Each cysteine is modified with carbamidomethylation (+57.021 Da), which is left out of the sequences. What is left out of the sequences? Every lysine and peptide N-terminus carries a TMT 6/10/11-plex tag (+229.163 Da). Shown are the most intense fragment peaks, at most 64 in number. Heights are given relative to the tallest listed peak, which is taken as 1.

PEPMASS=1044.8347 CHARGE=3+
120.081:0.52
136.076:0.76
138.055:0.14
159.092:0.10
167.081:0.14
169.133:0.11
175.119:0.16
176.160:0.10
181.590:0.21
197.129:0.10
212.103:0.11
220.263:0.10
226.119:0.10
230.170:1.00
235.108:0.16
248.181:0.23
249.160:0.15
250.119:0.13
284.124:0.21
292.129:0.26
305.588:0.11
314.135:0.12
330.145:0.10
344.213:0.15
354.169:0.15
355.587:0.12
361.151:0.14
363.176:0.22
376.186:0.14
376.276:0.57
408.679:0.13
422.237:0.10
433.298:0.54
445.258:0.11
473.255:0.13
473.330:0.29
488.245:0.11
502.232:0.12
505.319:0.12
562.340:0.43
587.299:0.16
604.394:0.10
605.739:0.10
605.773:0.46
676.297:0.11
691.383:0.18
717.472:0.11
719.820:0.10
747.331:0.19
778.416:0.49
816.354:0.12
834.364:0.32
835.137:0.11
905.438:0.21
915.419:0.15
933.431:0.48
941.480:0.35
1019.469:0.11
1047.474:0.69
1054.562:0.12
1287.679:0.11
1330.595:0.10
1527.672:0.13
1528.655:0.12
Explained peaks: y1 +K (376.276), y2 +G (433.298), y3 +E (562.340), y4 +E (691.383), y5 +S (778.416), y6 +Y (941.480), y7 +L (1054.562), b1 +N (344.213), b2 +E (473.255), b3 +N (587.299), b4 +C (747.331), b5 +S (834.364), b6 +V (933.431), b7 +N (1047.474), b11 (1527.672), b5-H2O (816.354), b6-H2O (915.419), a2 (445.258), a6 (905.438), int(YQ) (292.129), int(DFI) (376.186), imm F (120.081), imm Y (136.076), whole tag (230.170)
ID: NENCSVNYTTDFIYQLYSEEGK
Assignment confidence: 99%
Elemental formula: C132[13C]8H208N30[15N]2O47S; Calculated monoisotopic mass: 3131.4799 Da; Share of listed intensity explained: 59%; Backbone bonds with an ion: 15 of 21; Protein: ATP-dependent 6-phosphofructokinase, platelet type (Pfkp, P47860); Position in protein: 638-659; Taxon: Rattus norvegicus; Precursor neutral mass: 3131.482 Da; Residues the ladder does not order: Y8-D11, F12-Q15

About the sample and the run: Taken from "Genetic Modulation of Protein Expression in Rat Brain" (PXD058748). Sample organism: Rattus norvegicus. Proteins were proteolysed with trypsin. Recorded with HCD fragmentation (instrument: Orbitrap Fusion).